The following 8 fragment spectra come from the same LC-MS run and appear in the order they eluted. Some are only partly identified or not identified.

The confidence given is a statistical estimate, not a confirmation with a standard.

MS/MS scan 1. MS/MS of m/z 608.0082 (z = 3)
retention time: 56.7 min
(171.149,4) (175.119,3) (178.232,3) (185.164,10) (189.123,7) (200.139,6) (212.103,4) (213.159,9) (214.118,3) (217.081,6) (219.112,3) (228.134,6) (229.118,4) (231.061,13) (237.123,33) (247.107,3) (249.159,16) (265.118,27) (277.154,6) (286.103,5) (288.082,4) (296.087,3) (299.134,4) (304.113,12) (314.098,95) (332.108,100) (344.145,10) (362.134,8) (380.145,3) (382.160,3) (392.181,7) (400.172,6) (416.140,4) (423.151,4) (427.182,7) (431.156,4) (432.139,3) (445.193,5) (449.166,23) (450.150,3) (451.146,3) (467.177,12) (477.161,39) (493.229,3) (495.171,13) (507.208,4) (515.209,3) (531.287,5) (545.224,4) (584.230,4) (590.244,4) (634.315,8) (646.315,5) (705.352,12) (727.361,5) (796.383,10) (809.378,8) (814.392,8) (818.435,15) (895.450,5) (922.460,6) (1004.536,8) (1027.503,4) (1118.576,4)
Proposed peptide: VVADLQSLTYNIGATKK isolated at M+1
Chance of being right: 55%
Marked peaks:
mz,ion
171.15,a2

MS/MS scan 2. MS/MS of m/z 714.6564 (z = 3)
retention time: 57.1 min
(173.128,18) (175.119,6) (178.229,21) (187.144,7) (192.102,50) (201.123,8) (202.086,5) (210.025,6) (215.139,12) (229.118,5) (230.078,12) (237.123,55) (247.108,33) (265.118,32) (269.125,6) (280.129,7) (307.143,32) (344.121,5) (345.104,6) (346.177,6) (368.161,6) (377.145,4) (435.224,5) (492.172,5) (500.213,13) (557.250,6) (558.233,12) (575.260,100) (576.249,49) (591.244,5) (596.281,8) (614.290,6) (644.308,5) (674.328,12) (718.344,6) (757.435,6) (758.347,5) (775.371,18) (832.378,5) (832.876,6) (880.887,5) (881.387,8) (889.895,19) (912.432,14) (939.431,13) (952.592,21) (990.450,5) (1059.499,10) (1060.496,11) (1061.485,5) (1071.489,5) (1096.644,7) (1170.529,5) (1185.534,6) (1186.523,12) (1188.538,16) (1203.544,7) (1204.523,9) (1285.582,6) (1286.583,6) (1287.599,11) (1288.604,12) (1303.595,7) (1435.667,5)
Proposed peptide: YTVDNN[Deamidated]FVEFHTVPGNC[Carbamidomethyl]K
Chance of being right: 45%
Not ruled out: YTVDN[Deamidated]NFVEFHTVPGNC[Carbamidomethyl]K - 45%
Marked peaks (first sequence):
mz,ion
173.13,int(TV-CO)
201.12,int(TV)
229.12,int(VE)
230.08,int(DN)
237.12,a2
247.11,b2-H2O
265.12,b2
269.13,int(PGN)
307.14,y2
345.10,int(DNN[Deamidated])
346.18,b3-H2O
377.15,int(NN[Deamidated]F)
492.17,int(DNN[Deamidated]F)
558.23,y5-NH3
575.26,y5
644.31,y11++
674.33,y6
758.35,y7-NH3
775.37,y7
832.38,y14++
832.88,b14++
880.89,y15-H2O++
881.39,y15-NH3++
889.90,y15++
912.43,y8
939.43,y16++
1059.50,y9
1060.50,y9 iso1
1170.53,y10-H2O
1188.54,y10
1287.60,y11
1288.60,y11 iso1

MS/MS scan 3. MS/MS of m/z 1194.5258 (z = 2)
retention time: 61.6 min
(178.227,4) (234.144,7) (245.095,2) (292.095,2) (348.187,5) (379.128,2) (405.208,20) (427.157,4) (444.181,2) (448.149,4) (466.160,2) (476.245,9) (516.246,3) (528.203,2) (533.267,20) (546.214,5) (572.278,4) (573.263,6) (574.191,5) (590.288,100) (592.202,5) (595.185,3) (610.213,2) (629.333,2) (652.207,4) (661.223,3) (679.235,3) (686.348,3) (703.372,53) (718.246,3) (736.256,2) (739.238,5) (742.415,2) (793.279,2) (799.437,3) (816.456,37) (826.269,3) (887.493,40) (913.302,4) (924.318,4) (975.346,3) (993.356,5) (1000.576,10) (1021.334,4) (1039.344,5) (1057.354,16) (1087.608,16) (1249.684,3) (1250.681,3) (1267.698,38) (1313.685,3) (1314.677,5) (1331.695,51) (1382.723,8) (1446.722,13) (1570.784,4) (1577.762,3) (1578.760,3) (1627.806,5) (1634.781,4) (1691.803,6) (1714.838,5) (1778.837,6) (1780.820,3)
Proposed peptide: GSASSGM[Dioxidation]SGGMDPM[Oxidation]SLALLGGAGNSK
Chance of being right: 85%
Molecular formula: C93H158N28O39S3
Theoretical neutral mass: 2387.0403 Da
Backbone bonds with an ion: 17 of 25
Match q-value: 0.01
Marked peaks:
mz,ion
234.14,y2
245.10,int(PM[Oxidation])
348.19,y3
405.21,y4
476.25,y5
516.25,y6-NH3
533.27,y6
572.28,y7-H2O
573.26,y7-NH3
590.29,y7
592.20,b7-H2O
610.21,b7
629.33,int(PM[Oxidation]SLAL)
679.24,b8-H2O
686.35,y8-NH3
703.37,y8
736.26,b9-H2O
793.28,b10-H2O
816.46,y9
887.49,y10
924.32,b11-H2O
1000.58,y11
1039.34,b12-H2O
1057.35,b12
1087.61,y12
1267.70,y14-CH4SO
1313.69,y14-H2O
1314.68,y14-NH3
1331.70,y14
1382.72,y15-CH4SO
1446.72,y15
1570.78,y17-CH4SO
1577.76,y16
1578.76,y16 iso1
1627.81,y18-CH4SO
1634.78,y17
1691.80,y18
1714.84,y19-CH4SO
1778.84,y19

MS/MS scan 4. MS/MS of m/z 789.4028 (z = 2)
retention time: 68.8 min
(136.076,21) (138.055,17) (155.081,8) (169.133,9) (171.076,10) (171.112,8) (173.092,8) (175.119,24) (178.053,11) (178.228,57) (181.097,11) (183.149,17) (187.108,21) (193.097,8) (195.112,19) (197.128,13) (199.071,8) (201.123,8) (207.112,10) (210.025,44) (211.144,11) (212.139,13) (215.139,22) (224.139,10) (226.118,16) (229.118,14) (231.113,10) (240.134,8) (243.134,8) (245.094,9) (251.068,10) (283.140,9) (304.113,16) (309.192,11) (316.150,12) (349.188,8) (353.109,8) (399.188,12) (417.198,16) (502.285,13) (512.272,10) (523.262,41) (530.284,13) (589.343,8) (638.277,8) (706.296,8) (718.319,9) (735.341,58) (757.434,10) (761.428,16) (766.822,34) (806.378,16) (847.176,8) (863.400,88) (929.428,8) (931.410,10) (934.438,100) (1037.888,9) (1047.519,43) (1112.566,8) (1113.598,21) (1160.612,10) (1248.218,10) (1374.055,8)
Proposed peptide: LTSDLLAGAPDFNSR isolated at M+1
Chance of being right: 99%
Molecular formula: C68H109N19O24
Theoretical neutral mass: 1575.7893 Da
Backbone bonds with an ion: 9 of 14
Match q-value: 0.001
Marked peaks:
mz,ion
175.12,y1
197.13,b2-H2O
201.12,int(DL-CO)
215.14,b2
226.12,int(GAP)
229.12,int(DL)
304.11,int(TSD)
316.15,int(SDL)
399.19,b4-H2O
417.20,b4
502.29,a5
512.27,b5-H2O
523.26,y4
530.28,b5
718.32,y6-NH3
735.34,y6
806.38,y7
863.40,y8
934.44,y9
1047.52,y10
1160.61,y11

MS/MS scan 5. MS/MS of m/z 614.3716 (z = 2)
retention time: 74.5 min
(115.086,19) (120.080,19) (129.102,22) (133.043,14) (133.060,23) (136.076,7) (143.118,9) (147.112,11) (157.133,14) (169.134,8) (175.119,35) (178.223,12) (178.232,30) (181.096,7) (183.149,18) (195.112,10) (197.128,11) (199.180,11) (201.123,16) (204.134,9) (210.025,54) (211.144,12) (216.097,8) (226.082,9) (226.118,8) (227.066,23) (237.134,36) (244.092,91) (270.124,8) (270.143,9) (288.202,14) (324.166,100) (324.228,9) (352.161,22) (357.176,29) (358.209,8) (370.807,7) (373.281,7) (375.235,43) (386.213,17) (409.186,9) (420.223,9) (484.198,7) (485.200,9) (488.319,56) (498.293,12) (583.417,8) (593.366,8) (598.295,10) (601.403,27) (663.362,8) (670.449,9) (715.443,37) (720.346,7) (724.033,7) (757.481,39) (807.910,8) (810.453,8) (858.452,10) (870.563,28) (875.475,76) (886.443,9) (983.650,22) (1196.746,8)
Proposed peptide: DQLISSPILIK isolated at M+1
Chance of being right: 99%
Molecular formula: C56H99N13O17
Theoretical neutral mass: 1225.7282 Da
Backbone bonds with an ion: 7 of 10
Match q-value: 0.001
Marked peaks:
mz,ion
129.10,y1-H2O
147.11,y1
216.10,a2
226.08,b2-H2O
227.07,b2-NH3
244.09,b2
324.23,int(PIL)
357.18,b3
373.28,y3
583.42,y5
670.45,y6
757.48,y7
870.56,y8
983.65,y9

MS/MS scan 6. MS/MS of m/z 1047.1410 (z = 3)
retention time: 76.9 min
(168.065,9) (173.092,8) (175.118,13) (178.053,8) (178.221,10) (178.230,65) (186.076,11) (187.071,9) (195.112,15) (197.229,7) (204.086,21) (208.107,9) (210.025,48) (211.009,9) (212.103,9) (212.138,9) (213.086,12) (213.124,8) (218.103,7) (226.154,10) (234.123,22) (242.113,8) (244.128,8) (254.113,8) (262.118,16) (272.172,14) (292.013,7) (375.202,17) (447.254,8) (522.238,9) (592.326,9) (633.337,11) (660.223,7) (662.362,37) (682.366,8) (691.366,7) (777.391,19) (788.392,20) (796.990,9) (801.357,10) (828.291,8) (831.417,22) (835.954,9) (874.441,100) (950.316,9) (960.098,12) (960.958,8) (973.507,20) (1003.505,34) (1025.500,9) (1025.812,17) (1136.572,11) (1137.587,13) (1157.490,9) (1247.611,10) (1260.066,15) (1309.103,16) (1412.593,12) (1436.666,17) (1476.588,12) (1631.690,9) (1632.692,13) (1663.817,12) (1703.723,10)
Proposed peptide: NFIM[Oxidation]VHTEDDEEPKGDQYVPDGGYIPR isolated at M+2
Chance of being right: 90%
Molecular formula: C137H201N35O48S
Theoretical neutral mass: 3136.4084 Da
Backbone bonds with an ion: 12 of 26
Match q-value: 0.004
Marked peaks:
mz,ion
175.12,y1
234.12,a2
262.12,b2
272.17,y2
375.20,b3
522.24,b4
662.36,y6
777.39,y7
831.42,y15++
874.44,y8
973.51,y9
1136.57,y10
1247.61,y11-NH3
1412.59,b12-CH4SO
1436.67,y13
1476.59,b12

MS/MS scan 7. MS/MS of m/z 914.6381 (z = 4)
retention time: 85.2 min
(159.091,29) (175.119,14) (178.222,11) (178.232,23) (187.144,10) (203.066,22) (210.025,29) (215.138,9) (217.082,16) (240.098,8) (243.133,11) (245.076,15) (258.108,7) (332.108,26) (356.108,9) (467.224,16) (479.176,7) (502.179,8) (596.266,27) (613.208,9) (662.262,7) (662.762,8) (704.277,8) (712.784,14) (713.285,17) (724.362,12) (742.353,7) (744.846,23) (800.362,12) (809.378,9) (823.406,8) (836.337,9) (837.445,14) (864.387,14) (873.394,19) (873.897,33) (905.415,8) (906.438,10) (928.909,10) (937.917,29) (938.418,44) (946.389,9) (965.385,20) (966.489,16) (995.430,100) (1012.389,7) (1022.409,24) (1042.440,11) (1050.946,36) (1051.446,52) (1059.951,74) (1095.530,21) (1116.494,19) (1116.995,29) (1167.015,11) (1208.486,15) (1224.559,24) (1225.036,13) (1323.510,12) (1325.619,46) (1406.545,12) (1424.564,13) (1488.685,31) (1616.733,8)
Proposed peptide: SDEFNKDEGWDTLEN[Deamidated]EEQYTEEELKEYER
Chance of being right: 98%
Molecular formula: C156H223N37O65
Theoretical neutral mass: 3654.5282 Da
Backbone bonds with an ion: 23 of 28
Marked peaks:
mz,ion
159.09,imm. W
175.12,y1
187.14,int(TL-CO)
203.07,b2
215.14,int(TL)
217.08,int(DT)
240.10,int(EQ-H2O)
243.13,int(LE)
245.08,int(DE)
258.11,int(EQ)
332.11,b3
467.22,y3
479.18,b4
502.18,int(N[Deamidated]EEQ)
596.27,y4
662.26,b11++
662.76,b11++ iso1
712.78,b12++
713.29,b12++ iso1
724.36,y5
744.85,y11++
800.36,y12-NH3++
836.34,b7
837.45,y6
864.39,y13-H2O++
873.39,y13++
873.90,y13++ iso1
928.91,y14-H2O++
937.92,y14++
938.42,y14++ iso1
965.39,b8
966.49,y7
995.43,y15++
1022.41,b9
1050.95,y16-H2O++
1051.45,y16-NH3++
1059.95,y16++
1095.53,y8
1116.49,y17++
1117.00,y17++ iso1
1167.02,y18++
1208.49,b10
1323.51,b11
1325.62,y10
1406.55,b12-H2O
1424.56,b12
1488.69,y11
1616.73,y12

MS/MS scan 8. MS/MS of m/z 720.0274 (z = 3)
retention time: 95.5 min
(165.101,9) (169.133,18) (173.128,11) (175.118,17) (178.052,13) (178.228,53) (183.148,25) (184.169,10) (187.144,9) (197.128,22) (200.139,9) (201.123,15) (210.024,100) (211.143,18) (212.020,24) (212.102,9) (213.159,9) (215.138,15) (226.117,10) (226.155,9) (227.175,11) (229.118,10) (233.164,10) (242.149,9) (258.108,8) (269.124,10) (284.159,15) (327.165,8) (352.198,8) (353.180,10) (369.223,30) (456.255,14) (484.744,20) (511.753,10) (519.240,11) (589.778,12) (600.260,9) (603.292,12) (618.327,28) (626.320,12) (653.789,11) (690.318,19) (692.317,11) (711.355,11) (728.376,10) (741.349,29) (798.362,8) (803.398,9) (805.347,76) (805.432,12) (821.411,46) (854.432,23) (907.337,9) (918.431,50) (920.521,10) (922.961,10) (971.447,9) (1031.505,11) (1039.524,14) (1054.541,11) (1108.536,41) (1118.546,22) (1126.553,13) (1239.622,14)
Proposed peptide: SPQPPSLNFASLLDSM[Oxidation]SPPR isolated at M+1
Chance of being right: 99%
Molecular formula: C94H149N25O31S
Theoretical neutral mass: 2156.0572 Da
Backbone bonds with an ion: 11 of 19
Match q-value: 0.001
Marked peaks:
mz,ion
175.12,y1
352.20,y3-NH3
369.22,y3
456.26,y4
603.29,y5
626.32,y6-CH4SO
690.32,y6
741.35,y7-CH4SO
803.40,b8-H2O
805.35,y7
821.41,b8
854.43,y8-CH4SO
918.43,y8
922.96,y17++
1031.51,y9
1039.52,b10
1108.54,b11-H2O
1118.55,y10
1126.55,b11
1239.62,b12

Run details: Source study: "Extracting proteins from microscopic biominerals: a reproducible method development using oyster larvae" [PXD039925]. The sample is from Magallana hongkongensis. Sample conditions: material: larval shell; time: larva. Cleaved with trypsin. Acquisition details: instrument Orbitrap Fusion Lumos, fragmentation HCD.